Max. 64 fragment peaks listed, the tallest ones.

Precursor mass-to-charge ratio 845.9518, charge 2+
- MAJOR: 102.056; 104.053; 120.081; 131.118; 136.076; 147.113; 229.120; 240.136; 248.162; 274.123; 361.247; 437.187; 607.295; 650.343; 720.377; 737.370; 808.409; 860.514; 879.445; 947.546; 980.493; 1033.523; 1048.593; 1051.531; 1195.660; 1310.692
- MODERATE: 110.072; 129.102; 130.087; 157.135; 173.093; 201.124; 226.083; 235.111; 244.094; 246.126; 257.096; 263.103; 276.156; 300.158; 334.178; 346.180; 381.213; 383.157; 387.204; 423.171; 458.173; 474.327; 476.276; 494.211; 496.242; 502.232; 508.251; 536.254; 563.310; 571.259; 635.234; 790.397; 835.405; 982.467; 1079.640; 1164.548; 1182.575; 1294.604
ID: D(-18.01)GIIDFTSGSELLITK
Reliability: 85%
Matched intensity: 31%
Source protein: Unconventional myosin-Ic (Myo1c, Q9WTI7)
Protein positions: 1032-1047
Protein's organism: Mus musculus
Observed mass: 1689.889 Da
Residues whose order the peaks leave open: D1-I4, G9-L12
Assignments: 102.056 imm E, 120.081 imm F, 129.102 y1-H2O, 130.087 y1-NH3, 147.113 y1, 240.136 a3, 248.162 y2, 361.247 y3, 381.213 b4, 474.327 y4, 496.242 b5, 860.514 y8, 947.546 y9, 1048.593 y10, 1195.660 y11, 1310.692 y12

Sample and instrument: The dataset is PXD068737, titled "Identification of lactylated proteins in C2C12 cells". The specimen is from Mus musculus. C2C12 cells treated with 50 mM lactate; lysates immunoprecipitated with anti-lactyl antibody; LC-MS/MS on Orbitrap Exploris 480. Conditions of this sample: strain: C2C12; material: cells; treatment: lactate; dose: 50 mM; extract: anti-lactyl-lysine immunoprecipitation. Digestion protease: trypsin. Instrument used: Orbitrap Exploris 480. Fragmentation used: HCD.